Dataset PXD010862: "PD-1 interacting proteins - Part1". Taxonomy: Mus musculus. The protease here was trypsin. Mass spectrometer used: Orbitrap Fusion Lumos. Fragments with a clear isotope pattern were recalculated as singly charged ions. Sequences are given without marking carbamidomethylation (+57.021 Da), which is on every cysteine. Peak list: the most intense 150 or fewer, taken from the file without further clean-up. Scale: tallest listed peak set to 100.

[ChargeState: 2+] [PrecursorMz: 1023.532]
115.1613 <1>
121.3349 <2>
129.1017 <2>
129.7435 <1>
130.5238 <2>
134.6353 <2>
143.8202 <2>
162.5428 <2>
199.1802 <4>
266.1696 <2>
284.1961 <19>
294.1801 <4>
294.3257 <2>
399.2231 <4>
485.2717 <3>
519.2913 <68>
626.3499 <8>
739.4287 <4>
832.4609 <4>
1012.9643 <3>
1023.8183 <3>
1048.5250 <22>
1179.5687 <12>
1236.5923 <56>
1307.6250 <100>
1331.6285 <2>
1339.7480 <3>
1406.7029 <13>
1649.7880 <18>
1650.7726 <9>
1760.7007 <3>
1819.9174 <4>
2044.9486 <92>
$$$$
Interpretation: IIGLDQVAGMSET(fo)ALPGAFK
P(correct): 80%
Other candidates: IIGLDQVAGMS(fo)ETALPGAFK [5%]; none of these [15%]
Protein match: Myosin-9 (Myh9, Q8VDD5)
Protein's organism: Mus musculus
Measured neutral mass: 2045.049 Da
Interpreted peaks for the first candidate: {"1307.6250": "y13", "519.2913": "y5", "1236.5923": "y12", "1048.5250": "y10", "284.1961": "b3", "1649.7880": "y16", "1406.7029": "y14", "1179.5687": "y11", "399.2231": "internal IGLD", "294.1801": "y2", "199.1802": "a2", "739.4287": "b7", "832.4609": "y8", "129.1017": "y1-H2O"}